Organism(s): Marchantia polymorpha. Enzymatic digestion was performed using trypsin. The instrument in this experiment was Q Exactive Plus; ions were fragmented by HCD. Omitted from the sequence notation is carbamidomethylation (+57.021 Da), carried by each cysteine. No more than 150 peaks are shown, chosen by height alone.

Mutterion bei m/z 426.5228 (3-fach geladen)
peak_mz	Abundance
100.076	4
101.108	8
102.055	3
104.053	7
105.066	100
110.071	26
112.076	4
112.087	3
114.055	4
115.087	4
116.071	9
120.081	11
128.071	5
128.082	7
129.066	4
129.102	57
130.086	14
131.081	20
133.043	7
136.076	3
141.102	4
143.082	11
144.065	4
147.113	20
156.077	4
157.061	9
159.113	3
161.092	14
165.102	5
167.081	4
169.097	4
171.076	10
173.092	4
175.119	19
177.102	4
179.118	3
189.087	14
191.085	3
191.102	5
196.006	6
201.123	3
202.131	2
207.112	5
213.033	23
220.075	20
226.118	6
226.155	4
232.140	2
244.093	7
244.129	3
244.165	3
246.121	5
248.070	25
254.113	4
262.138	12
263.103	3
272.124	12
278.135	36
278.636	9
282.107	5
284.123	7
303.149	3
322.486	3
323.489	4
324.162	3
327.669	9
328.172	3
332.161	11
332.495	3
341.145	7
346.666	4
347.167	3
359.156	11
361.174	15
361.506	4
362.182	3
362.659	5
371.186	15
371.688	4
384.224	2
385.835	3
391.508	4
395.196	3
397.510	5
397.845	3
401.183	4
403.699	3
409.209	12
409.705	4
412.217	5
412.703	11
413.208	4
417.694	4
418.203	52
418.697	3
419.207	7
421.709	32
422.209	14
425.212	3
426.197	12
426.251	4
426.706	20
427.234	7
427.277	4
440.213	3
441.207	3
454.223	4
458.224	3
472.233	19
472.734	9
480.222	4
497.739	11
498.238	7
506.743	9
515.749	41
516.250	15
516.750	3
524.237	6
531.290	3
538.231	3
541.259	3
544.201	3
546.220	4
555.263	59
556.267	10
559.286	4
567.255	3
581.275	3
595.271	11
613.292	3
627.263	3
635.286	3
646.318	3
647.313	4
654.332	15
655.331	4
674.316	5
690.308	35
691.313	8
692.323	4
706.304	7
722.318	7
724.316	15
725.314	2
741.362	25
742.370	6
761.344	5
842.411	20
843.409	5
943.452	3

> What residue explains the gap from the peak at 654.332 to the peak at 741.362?
Difference 87.030, in line with serine (S) (residue mass 87.032).

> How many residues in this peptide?
12 residues.

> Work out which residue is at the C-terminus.
The residue is arginine (R).

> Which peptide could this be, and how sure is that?
SCSTTSVHGGER (confidence 99%)

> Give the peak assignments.
102.055 [imm E] | 110.071 [imm H] | 112.087 [imm R-NH3] | 133.043 [imm C(cam)] | 175.119 [y1] | 220.075 [a2] | 244.093 [internal GGE] | 248.070 [b2] | 278.135 [y5 2+] | 278.636 [y5 2+ M+1] | 327.669 [y6 2+] | 328.172 [y6 2+ M+1] | 362.182 [y7-H2O 2+] | 371.186 [y7 2+] | 371.688 [y7 2+ M+1] | 397.510 [y11 3+] | 397.845 [y11 3+ M+1] | 412.703 [y8-H2O 2+] | 413.208 [y8-H2O 2+ M+1] | 418.203 [y4] | 419.207 [y4 M+1] | 421.709 [y8 2+] | 422.209 [y8 2+ M+1] | 425.212 [internal TSVH] | 472.233 [y9 2+] | 472.734 [y9 2+ M+1] | 506.743 [y10-H2O 2+] | 515.749 [y10 2+] | 516.250 [y10 2+ M+1] | 516.750 [y10 2+ M+2] | 538.231 [y5-NH3] | 555.263 [y5] | 556.267 [y5 M+1] | 654.332 [y6] | 655.331 [y6 M+1] | 741.362 [y7] | 742.370 [y7 M+1] | 842.411 [y8] | 843.409 [y8 M+1] | 943.452 [y9]